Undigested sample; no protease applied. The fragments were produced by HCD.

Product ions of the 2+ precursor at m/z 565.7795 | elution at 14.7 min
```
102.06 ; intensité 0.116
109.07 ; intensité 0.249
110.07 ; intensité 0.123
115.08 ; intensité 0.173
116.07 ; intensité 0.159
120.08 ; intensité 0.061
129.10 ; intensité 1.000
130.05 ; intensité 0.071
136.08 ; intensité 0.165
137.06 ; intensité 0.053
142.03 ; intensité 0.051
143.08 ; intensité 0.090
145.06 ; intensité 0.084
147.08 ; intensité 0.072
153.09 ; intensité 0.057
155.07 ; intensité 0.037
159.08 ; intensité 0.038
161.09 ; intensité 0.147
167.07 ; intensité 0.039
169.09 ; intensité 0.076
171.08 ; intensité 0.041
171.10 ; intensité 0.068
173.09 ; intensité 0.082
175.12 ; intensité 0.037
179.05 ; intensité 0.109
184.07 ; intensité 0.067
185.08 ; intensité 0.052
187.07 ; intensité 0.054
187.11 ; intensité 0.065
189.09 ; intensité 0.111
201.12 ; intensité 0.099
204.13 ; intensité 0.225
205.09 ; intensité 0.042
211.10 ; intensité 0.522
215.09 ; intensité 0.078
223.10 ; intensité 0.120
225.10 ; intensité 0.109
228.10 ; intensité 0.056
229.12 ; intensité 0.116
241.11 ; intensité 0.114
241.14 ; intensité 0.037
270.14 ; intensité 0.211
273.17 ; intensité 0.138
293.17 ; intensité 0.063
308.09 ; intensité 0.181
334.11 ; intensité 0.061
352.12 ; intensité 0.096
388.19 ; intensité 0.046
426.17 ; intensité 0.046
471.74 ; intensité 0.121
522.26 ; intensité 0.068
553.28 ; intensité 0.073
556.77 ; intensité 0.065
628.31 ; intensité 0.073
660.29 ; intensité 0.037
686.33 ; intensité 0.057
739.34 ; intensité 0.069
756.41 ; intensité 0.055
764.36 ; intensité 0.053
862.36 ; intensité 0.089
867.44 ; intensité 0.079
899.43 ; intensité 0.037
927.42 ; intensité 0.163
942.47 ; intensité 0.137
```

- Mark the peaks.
  204.13: y2
628.31: y6
756.41: y7
942.47: y9
471.74: y9²⁺
522.26: y10²⁺
189.09: b2
764.36: b8
927.42: b9
187.11: y2-NH3
867.44: y8-H2O
171.08: b2-H2O
228.10: b3-H2O
161.09: a2
899.43: a9
556.77: p-H2O²⁺
102.06: imm(E)
120.08: imm(F)
136.08: imm(Y)

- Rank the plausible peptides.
  * STGEKGFGYKG (confidence 99%)

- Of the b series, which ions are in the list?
  b2, b8 and b9.

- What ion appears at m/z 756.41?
  The identity of the m/z 756.41 peak is y7: the last 7 residues (KGFGYKG), charge 1+.

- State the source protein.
  Peptidyl-prolyl cis-trans isomerase A (Ppia, P17742), residues 40 to 50.